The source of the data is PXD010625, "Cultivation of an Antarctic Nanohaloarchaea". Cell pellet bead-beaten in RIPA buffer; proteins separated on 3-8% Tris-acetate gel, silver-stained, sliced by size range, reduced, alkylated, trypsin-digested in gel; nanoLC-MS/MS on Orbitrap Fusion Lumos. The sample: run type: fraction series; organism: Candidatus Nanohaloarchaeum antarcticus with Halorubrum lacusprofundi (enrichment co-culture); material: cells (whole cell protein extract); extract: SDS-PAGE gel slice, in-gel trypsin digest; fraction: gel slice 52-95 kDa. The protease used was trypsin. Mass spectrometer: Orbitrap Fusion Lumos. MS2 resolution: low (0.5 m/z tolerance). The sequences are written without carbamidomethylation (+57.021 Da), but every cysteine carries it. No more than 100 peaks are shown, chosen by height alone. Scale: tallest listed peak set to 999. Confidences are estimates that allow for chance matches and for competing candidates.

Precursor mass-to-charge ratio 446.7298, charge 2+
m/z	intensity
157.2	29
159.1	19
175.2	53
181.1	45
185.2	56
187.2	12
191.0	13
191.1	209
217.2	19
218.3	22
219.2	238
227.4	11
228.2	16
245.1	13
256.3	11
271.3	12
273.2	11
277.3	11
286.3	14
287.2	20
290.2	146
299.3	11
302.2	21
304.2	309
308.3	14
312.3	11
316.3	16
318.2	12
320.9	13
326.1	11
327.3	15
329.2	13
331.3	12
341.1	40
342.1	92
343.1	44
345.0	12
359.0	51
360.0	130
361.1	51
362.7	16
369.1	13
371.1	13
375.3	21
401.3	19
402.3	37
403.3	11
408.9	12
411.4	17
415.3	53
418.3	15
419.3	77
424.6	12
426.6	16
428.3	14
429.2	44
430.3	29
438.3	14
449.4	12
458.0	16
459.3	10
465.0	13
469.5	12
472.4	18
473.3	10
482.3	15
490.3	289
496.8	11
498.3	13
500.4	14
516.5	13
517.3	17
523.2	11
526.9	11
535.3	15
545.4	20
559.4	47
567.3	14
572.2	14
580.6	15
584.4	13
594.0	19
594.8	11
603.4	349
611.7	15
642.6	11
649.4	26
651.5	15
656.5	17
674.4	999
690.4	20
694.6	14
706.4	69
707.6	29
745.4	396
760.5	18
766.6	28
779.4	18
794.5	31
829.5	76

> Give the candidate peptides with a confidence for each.
FAALADER
Confidence: near certain, 99%

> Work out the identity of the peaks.
y6 = 674.4, y7 = 745.4, y5 = 603.4, y2 = 304.2, y4 = 490.3, b2 = 219.2, a2 = 191.1, b3 = 290.2, y3 = 419.3, y1 = 175.2, y1-18 = 157.2, a4 = 375.3, y5^2 = 302.2, a7 = 690.4

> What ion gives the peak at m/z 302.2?
The peak at m/z 302.2 is the ion y5^2, which here means the last 5 residues (LADER), charge 2+.

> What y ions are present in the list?
y1, y2, y3, y4, y5, y6 and y7.